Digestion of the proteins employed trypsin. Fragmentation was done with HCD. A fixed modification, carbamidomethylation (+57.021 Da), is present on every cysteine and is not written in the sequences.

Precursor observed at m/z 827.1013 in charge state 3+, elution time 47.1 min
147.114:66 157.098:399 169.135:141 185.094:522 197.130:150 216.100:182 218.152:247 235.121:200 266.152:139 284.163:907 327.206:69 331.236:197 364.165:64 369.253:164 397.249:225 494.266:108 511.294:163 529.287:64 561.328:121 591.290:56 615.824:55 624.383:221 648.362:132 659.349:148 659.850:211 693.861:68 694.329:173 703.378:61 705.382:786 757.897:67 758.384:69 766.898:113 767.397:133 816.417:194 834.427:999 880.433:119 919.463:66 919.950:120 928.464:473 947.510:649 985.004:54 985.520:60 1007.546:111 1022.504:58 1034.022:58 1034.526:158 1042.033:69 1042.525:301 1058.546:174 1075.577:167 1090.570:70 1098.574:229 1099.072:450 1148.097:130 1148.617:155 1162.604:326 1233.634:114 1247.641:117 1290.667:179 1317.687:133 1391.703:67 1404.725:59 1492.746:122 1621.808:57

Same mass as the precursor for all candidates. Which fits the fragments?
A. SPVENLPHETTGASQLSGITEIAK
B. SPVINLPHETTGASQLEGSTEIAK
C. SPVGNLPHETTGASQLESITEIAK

(B)
Ion types: b and y; matched: 9 for A, 30 for B and 8 for C.

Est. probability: 0.99
Fragment assignments:
147.114,y1
157.098,a2
169.135,int(PV-CO)
185.094,b2
197.130,int(PV)
216.100,int(SQ)
218.152,y2
235.121,int(PH)
266.152,b3-H2O
284.163,b3
327.206,int(VIN)
331.236,y3
364.165,int(PHE)
369.253,a4
397.249,b4
494.266,b9^2+
511.294,b5
529.287,y10-H2O^2+
561.328,y5
624.383,b6
648.362,y6
659.349,b13^2+
659.850,b13^2+ isotope
693.861,b14-H2O^2+
705.382,y7
757.897,b15-H2O^2+
758.384,b15-NH3^2+
766.898,b15^2+
767.397,b15^2+ isotope
816.417,y8-H2O
834.427,y8
919.463,y18-H2O^2+
919.950,y18-NH3^2+
928.464,y18^2+
947.510,y9
985.004,y19^2+
1042.033,y20^2+
1058.546,y10-NH3
1075.577,y10
1098.574,y21^2+
1099.072,y21^2+ isotope
1148.097,y22^2+
1162.604,y11
1233.634,y12
1290.667,y13
1317.687,b13
1391.703,y14
1404.725,b14
1492.746,y15
1621.808,y16